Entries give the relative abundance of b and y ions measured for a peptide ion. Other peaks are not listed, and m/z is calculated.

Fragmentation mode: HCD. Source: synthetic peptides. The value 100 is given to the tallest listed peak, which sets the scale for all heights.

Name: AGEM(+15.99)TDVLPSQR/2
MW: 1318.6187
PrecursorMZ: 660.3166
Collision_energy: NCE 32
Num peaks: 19
129.07 4 b_2
175.12 5 y_1
258.11 13 b_3
303.18 2 y_2
390.21 5 y_3
405.14 8 b_4
487.26 100 y_4
506.19 2 b_5
531.77 1 y_9^2
596.29 1 y_10^2
600.35 42 y_5
621.22 5 b_6
699.41 26 y_6
720.29 3 b_7
814.44 26 y_7
833.37 1 b_8
915.49 29 y_8
1062.52 3 y_9
1248.59 1 y_11

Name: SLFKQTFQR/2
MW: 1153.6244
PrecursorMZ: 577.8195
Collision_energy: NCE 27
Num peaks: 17
175.12 10 y_1
201.12 33 b_2
303.18 8 y_2
348.19 10 b_3
404.23 35 y_6^2
450.25 10 y_3
476.29 4 b_4
477.76 94 y_7^2
534.30 12 y_8^2
551.29 43 y_4
604.35 10 b_5
679.35 100 y_5
705.39 3 b_6
807.45 54 y_6
852.46 2 b_7
954.52 48 y_7
980.52 3 b_8

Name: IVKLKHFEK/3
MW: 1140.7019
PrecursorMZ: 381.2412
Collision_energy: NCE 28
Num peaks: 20
147.11 20 y_1
212.12 1 y_3^2
213.16 10 b_2
276.16 8 y_2
280.64 12 y_4^2
291.72 1 b_5^2
341.25 5 b_3
344.69 2 y_5^2
360.25 1 b_6^2
401.23 12 y_6^2
423.22 19 y_3
433.78 1 b_7^2
454.34 3 b_4
465.28 100 y_7^2
514.82 88 y_8^2
560.28 30 y_4
582.43 1 b_5
688.38 22 y_5
801.46 43 y_6
929.56 3 y_7

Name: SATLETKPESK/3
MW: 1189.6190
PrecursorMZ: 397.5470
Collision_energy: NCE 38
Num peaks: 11
147.11 9 y_1
159.08 21 b_2
230.62 4 y_4^2
234.14 58 y_2
260.12 3 b_3
363.19 8 y_3
460.24 100 y_4
588.34 9 y_5
689.38 14 y_6
818.43 16 y_7
931.51 1 y_8

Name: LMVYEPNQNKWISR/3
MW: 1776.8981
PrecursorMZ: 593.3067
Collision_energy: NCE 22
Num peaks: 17
175.12 1 y_1
245.13 29 b_2
262.15 1 y_2
344.20 6 b_3
345.21 1 y_5^2
375.24 1 y_3
507.26 1 b_4
561.31 1 y_4
571.81 21 y_9^2
636.33 11 y_10^2
689.41 1 y_5
717.86 51 y_11^2
758.88 2 b_12^2
767.39 100 y_12^2
803.45 1 y_6
832.91 12 y_13^2
1142.61 1 y_9

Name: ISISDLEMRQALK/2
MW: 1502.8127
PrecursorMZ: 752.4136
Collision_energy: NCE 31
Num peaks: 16
147.11 88 y_1
201.12 100 b_2
260.20 65 y_2
516.27 16 b_5
523.27 13 b_9^2
595.81 11 y_10^2
615.39 12 y_5
652.36 14 y_11^2
746.43 16 y_6
875.48 33 y_7
988.56 25 y_8
1045.53 12 b_9
1103.59 17 y_9
1173.59 16 b_10
1190.62 16 y_10
1244.63 11 b_11

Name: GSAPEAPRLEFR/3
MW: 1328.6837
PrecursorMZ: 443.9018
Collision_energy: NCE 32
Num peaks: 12
145.06 5 b_2
175.12 8 y_1
216.10 1 b_3
322.19 24 y_2
409.24 6 y_6^2
444.76 41 y_7^2
451.23 1 y_3
509.28 43 y_8^2
557.80 100 y_9^2
564.31 4 y_4
593.32 21 y_10^2
636.84 1 y_11^2

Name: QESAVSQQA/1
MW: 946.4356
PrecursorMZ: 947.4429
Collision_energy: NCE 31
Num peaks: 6
218.11 45 y_2
258.11 48 b_2
345.14 26 b_3
416.18 100 b_4
433.20 19 y_4
515.25 36 b_5

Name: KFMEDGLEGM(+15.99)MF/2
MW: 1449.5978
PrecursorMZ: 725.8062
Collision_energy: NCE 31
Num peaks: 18
166.09 54 y_1
276.17 9 b_2
297.13 100 y_2
407.21 13 b_3
411.20 4 b_7^2
444.16 10 y_3
475.72 14 b_8^2
501.18 5 y_4
504.23 26 b_9^2
536.25 12 b_4
577.75 8 b_10^2
651.28 19 b_5
708.30 16 b_6
821.39 43 b_7
950.43 35 b_8
1007.45 88 b_9
1154.49 75 b_10
1285.53 10 b_11

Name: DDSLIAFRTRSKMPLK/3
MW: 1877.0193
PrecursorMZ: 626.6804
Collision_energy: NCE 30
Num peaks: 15
147.11 100 y_1
231.06 19 b_2
260.20 14 y_2
318.09 15 b_3
357.25 12 y_3
431.18 5 b_4
632.37 5 y_10^2
667.89 16 y_11^2
695.88 7 b_12^2
724.43 29 y_12^2
761.40 24 b_13^2
780.97 7 y_13^2
809.92 7 b_14^2
824.49 23 y_14^2
866.46 81 b_15^2

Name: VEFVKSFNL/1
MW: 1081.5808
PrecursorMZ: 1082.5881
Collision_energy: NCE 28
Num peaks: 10
229.12 19 b_2
376.19 100 b_3
475.26 38 b_4
603.35 15 b_5
608.34 65 y_5
690.38 61 b_6
707.41 20 y_6
837.45 25 b_7
854.48 15 y_7
951.49 28 b_8